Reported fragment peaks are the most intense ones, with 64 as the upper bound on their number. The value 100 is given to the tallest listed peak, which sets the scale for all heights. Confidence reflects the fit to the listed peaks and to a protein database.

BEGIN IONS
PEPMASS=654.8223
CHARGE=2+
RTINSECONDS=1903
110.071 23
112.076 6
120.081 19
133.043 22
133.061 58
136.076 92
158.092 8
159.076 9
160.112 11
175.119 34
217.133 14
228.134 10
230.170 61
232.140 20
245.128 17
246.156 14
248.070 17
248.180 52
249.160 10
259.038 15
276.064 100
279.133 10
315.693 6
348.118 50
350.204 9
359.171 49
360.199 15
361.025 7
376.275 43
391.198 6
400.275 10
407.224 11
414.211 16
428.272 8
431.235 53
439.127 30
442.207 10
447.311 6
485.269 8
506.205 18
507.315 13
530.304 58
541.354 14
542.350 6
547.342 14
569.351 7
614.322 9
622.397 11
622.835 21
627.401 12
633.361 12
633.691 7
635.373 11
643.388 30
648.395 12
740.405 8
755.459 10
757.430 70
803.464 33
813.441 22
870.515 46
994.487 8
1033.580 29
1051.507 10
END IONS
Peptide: DC[Carbamidomethyl]YLNLVAQGR
Probability correct: 99%
Modifications: carbamidomethylation on C2 | Formula: C55H89N17O18S | Calculated mass: 1307.6292 Da | Intensity explained: 46% | Bonds covered: 9 of 10 | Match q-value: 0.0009 | Taxon: Oceanidesulfovibrio marinus | Residues whose order the peaks leave open: D1-C2
Fragment matches:
y(1)+	175.119
y(2)+	232.140
y(3)+	360.199
y(4)+	431.235
y(5)+	530.304
y(6)+	643.388
y(7)+	757.430
y(8)+	870.515
y(9)+	1033.580
b(2)+	276.064
b(3)+	439.127
y(1)-NH3+	158.092
y(4)-NH3+	414.211
y(7)-NH3+	740.405
a(2)+	248.070
internal LN	228.134
internal YLN	391.198
Imm-C(cam)	133.043
Imm-Y	136.076

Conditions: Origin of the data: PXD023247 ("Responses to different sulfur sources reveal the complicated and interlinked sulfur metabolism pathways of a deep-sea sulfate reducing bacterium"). The sample analysed here came from Oceanidesulfovibrio marinus. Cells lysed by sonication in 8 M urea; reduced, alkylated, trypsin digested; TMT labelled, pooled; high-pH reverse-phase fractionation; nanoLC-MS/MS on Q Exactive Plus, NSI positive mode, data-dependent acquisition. The sample: run type: fraction series; strain: CS1; material: cells. Enzymatic digestion was performed using trypsin. Acquisition details: instrument Q Exactive Plus, fragmentation HCD.